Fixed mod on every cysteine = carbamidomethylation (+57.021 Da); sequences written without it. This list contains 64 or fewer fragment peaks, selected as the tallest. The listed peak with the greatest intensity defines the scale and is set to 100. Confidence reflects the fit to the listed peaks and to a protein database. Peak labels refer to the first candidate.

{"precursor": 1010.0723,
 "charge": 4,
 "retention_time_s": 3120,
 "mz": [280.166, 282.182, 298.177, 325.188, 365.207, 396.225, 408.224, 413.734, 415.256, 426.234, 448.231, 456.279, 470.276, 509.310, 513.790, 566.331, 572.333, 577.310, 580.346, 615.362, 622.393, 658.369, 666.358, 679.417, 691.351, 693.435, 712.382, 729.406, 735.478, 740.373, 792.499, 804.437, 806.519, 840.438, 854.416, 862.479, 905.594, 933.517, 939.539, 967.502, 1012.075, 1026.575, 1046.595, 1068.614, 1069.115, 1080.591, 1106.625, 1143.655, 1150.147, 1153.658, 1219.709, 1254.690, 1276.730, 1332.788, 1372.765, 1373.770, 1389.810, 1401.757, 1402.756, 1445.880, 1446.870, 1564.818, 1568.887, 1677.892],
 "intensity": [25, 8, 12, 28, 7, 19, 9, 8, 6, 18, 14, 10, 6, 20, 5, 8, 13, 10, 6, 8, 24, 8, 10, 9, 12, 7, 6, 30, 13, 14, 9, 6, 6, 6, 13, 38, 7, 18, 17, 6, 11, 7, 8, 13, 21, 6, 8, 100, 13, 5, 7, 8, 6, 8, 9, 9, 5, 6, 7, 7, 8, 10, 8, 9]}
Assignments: 415.256 -> y4 | 666.358 -> y6 +HN | 862.479 -> y8 +PV | 933.517 -> y9 +A | 1046.595 -> y10 +L | 1143.655 -> y11 +P | 572.333 -> y11 2+ | 1372.765 -> y13 +TQ | 1568.887 -> y15 +PV | 566.331 -> b6 | 679.417 -> b7 +L | 792.499 -> b8 +L | 1276.730 -> b12 | 1389.810 -> b13 +L | 1153.658 -> b21 2+ | 1254.690 -> y12-NH3 | 280.166 -> int(PVT-H2O) | 282.182 -> int(PLA) | 298.177 -> int(PVT) | 325.188 -> int(PVQ) | 396.225 -> int(PVQA) | 426.234 -> int(LNPT) | 448.231 -> int(PVHN) | 509.310 -> int(PVQAL) | 577.310 -> int(PTHQI) | 615.362 -> int(PLAPVH) | 622.393 -> int(PVQALL) | 658.369 -> int(PVHNPI) | 740.373 -> int(PTHQIY) | 1373.770 -> y13 isotope
Possible peptides:
1. AVPVQALLLNQELLLNPTHQIYPVTQPLAPVHNPISV - strong
Calculated mass: 4036.2514 Da
Precursor mass error: +2.2 ppm
Bonds covered: 14 of 36
From protein: Beta-casein (CSN2, P05814)

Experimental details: Sample organism: Homo sapiens. The study asks whether peptides from dietary cow's milk proteins pass into human breast milk. Breast milk from mothers drinking a cup of bovine milk daily was compared, in blinded assays, with milk from mothers on a strict dairy-free diet, using LC-MS/MS peptide identification alongside Western blot and ELISA. The sample: material: breast milk. These are HCD spectra.